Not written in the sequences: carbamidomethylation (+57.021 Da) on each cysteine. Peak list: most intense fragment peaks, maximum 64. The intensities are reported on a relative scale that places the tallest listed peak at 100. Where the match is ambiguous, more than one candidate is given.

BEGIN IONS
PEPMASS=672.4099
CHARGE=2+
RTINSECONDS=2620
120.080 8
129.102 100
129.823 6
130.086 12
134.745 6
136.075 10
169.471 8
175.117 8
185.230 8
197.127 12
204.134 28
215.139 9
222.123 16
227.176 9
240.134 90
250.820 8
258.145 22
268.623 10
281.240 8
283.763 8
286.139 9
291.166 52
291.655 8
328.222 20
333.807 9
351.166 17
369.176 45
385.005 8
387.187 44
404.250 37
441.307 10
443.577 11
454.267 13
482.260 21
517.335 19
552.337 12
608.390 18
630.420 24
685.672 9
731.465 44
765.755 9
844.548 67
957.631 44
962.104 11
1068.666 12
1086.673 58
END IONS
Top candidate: EKEILTLLLSGK, probability 0.99
PTMs: none
Calculated mass: 1342.8072 Da
Cleavages seen: 9 of 11
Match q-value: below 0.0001
From protein: Two component transcriptional regulator, LuxR family (Fjoh_4628, A5FAZ3)
Species: Flavobacterium johnsoniae
Precursor neutral mass: 1342.805 Da
Peak labels:
204.134,y2
291.166,y3
404.250,y4
517.335,y5
630.420,y6
731.465,y7
844.548,y8
957.631,y9
1086.673,y10
258.145,b2
387.187,b3
129.102,y1-H2O
130.086,y1-NH3
1068.666,y10-H2O
240.134,b2-H2O
369.176,b3-H2O
482.260,b4-H2O
197.127,internal-LT-H2O
215.139,internal-LT
227.176,internal-IL
328.222,internal-ILT
441.307,internal-ILTL

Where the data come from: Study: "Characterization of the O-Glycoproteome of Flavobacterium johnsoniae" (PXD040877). Organism of origin: Flavobacterium johnsoniae UW101. The sample: strain: UW101; extract: SDS-PAGE gel bands, trypsin digest. Proteolysis was carried out with trypsin. Acquisition instrument: Orbitrap Fusion Lumos.